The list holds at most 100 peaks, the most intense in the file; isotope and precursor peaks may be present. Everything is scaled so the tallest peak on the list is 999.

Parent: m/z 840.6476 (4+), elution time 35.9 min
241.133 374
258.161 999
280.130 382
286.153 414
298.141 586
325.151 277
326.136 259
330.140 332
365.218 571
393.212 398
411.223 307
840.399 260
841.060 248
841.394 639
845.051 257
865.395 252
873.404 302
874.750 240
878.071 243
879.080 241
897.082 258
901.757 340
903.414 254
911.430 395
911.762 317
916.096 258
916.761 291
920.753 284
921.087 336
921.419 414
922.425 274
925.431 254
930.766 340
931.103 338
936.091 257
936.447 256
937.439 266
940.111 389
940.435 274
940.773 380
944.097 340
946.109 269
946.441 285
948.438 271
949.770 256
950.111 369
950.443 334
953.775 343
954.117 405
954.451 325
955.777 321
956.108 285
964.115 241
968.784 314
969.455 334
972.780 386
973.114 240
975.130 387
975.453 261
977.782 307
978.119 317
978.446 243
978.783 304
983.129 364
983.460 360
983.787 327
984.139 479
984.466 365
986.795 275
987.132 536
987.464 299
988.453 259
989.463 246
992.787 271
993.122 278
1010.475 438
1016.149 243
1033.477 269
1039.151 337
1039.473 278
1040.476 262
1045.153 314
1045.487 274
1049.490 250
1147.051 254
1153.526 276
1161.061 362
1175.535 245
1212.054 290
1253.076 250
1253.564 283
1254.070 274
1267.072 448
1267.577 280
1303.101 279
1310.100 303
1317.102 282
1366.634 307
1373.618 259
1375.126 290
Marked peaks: no assignments
Matches: unknown
Observed mass: 3358.561 Da

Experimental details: Proteins were cut into peptides with trypsin. Tandem mass spectra were obtained on Q Exactive HF by means of HCD fragmentation.